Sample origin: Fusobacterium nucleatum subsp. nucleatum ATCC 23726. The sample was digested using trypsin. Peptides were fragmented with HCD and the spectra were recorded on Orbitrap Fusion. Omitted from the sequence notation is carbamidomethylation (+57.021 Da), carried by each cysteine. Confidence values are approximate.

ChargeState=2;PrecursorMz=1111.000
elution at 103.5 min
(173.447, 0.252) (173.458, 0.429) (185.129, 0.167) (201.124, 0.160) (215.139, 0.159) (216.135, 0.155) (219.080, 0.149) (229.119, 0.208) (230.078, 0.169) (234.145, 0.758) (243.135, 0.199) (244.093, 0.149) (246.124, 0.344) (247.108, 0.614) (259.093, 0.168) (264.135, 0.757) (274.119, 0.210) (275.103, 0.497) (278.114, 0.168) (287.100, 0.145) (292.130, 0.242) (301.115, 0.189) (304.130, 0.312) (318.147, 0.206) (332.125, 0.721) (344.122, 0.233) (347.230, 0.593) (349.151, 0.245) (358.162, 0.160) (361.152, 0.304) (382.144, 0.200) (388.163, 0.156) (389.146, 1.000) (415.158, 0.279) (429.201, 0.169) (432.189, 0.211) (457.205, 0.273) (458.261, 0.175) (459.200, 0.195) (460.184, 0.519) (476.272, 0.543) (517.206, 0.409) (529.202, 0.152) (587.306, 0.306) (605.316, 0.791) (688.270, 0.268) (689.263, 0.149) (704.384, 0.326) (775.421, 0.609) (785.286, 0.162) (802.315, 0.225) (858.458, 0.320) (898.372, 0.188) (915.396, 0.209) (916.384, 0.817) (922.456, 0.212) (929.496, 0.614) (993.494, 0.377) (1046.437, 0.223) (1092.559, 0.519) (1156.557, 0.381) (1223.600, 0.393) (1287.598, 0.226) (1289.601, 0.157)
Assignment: QYGGAGGDNLMYAM(+15.99)AVEELSK picked at isotope +1 - probable
PTMs: oxidation on M14 | Matched intensity: 80% | Bond coverage: 12 of 20 | Observed mass: 2219.985 Da (M+1 peak) | Stretches of unproven order: Q1-Y2, G4-L10, S20-K21
Annotation: 234.145 is y2+; 347.230 is y3+; 476.272 is y4+; 605.316 is y5+; 704.384 is y6+; 775.421 is y7+; 922.456 is y8+; 993.494 is y9+; 1156.557 is y10+; 1287.598 is y11+; 292.130 is b2+; 349.151 is b3+; 216.135 is y2-H2O+; 458.261 is y4-H2O+; 587.306 is y5-H2O+; 858.458 is y8-CH4SO+; 929.496 is y9-CH4SO+; 1092.559 is y10-CH4SO+; 1223.600 is y11-CH4SO+; 274.119 is b2-H2O+; 275.103 is b2-NH3+; 332.125 is b3-NH3+; 388.163 is b4-H2O+; 389.146 is b4-NH3+; 459.200 is b5-H2O+; 460.184 is b5-NH3+; 517.206 is b6-NH3+; 688.270 is b8-H2O+; 802.315 is b9-H2O+; 915.396 is b10-H2O+; 916.384 is b10-NH3+; 1046.437 is b11-H2O+; 264.135 is a2+; 201.124 is int LS; 215.139 is int EL-CO; 219.080 is int AM(+15.99); 229.119 is int VE; 230.078 is int DN; 243.135 is int EL; 259.093 is int EE; 278.114 is int YGG; 287.100 is int GDN; 301.115 is int AGGD; 318.147 is int M(+15.99)AV; 344.122 is int GGDN; 358.162 is int VEE; 382.144 is int YAM(+15.99); 429.201 is int AVEE